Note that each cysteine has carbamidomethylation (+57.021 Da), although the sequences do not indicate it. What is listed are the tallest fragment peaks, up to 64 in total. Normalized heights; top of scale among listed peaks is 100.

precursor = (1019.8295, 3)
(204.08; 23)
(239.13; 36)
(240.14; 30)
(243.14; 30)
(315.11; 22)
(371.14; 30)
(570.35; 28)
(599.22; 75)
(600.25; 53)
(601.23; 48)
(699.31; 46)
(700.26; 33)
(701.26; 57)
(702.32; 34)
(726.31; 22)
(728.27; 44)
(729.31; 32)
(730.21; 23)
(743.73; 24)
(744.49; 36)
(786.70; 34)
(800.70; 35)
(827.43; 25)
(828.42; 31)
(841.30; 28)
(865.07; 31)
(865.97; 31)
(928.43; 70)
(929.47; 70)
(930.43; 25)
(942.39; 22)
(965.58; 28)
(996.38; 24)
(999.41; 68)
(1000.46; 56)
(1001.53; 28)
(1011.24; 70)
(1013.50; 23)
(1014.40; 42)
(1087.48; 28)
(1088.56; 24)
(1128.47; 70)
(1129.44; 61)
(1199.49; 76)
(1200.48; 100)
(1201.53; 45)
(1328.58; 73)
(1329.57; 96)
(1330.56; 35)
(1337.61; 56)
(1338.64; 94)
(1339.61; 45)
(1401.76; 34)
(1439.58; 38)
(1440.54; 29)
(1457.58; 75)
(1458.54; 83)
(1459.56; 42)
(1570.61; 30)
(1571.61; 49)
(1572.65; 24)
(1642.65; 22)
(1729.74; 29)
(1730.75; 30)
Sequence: KQLEAEKMELQSALEEAEASLEHEEGK as its M+1 isotope
How sure: 60%
Competing matches: KQLEAEKMELQ[+0.9840]SALEEAEASLEHEEGK, 20%; something unlisted, 20%
A deamidated peptide is hard to tell from a heavier isotope of the unmodified one.
Neutral mass: 3056.467 Da (M+1 peak)
Ions assigned under the best match: y2 = 204.08; y5 = 599.22; y6 = 728.27; y7 = 841.30; y8 = 928.43; y9 = 999.41; y10 = 1128.47; y11 = 1199.49; y12 = 1328.58; y13 = 1457.58; y14 = 1570.61; y21³⁺ = 786.70; b5 = 570.35; b6 = 699.31; b7 = 827.43; b9 = 1087.48; b10 = 1200.48; b13²⁺ = 743.73; b14²⁺ = 800.70; y3-H2O = 315.11; b2-H2O = 239.13; b15²⁺ or y16²⁺ = 865.07; parent-H2O³⁺ = 1013.50; b9+i = 1088.56; y10+i = 1129.44; b10+i = 1201.53; y13+i = 1458.54

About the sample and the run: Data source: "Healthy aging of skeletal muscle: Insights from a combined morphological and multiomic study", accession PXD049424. The material is from Homo sapiens. Experimental condition: material: skeletal muscle biopsy; clinical group: healthy (no neuromuscular disorder); extract: whole tissue protein lysate, tryptic digest. Digestion: trypsin. Data were collected with HCD fragmentation on Orbitrap Fusion Lumos. Fragment m/z values are accurate only to about 0.5.